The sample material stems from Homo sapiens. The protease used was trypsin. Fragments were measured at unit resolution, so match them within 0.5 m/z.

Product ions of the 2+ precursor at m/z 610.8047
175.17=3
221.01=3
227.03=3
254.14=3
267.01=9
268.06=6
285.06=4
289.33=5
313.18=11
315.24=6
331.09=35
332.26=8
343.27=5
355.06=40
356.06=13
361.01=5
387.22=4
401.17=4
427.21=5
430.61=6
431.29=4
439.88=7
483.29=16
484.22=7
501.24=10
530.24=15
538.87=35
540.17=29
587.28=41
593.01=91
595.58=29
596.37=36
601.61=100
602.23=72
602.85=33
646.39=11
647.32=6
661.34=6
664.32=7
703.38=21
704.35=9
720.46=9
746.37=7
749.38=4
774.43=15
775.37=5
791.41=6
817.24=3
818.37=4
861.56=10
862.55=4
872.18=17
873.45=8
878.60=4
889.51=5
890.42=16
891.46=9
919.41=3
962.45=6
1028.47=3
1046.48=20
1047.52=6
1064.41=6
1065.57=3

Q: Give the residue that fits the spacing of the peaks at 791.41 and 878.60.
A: The gap amounts to 87.19; the matching residue is serine (S) at residue mass 87.03.

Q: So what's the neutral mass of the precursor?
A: 1219.595 Da [(m/z − 1.00728) × 2].

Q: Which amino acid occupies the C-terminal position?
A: It is arginine (R).

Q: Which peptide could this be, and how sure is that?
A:
1) GSPTSAYPERR, 99%

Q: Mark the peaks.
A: 175.17 [y1] | 313.18 [y2-H2O] | 315.24 [a4] | 331.09 [y2] | 343.27 [b4] | 439.88 [y7 2+] | 483.29 [b6-H2O] | 484.22 [b6-H2O M+1] | 501.24 [b6] | 538.87 [y9 2+] | 540.17 [y4-NH3] | 601.61 [p-H2O 2+] | 646.39 [b7-H2O] | 664.32 [b7] | 703.38 [y5-NH3] | 704.35 [y5-NH3 M+1] | 720.46 [y5] | 774.43 [y6-NH3] | 775.37 [y6-NH3 M+1] | 791.41 [y6] | 861.56 [y7-NH3] | 862.55 [y7-NH3 M+1] | 872.18 [b9-H2O] | 878.60 [y7] | 890.42 [b9] | 891.46 [b9 M+1] | 962.45 [y8-NH3] | 1028.47 [b10-H2O] | 1046.48 [b10] | 1047.52 [b10 M+1]

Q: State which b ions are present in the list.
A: b4, b6, b7, b9 and b10.

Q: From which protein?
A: Protein FAM83H (FAM83H, Q6ZRV2), residues 902 to 912.

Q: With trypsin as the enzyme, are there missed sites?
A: 1 missed: after R10.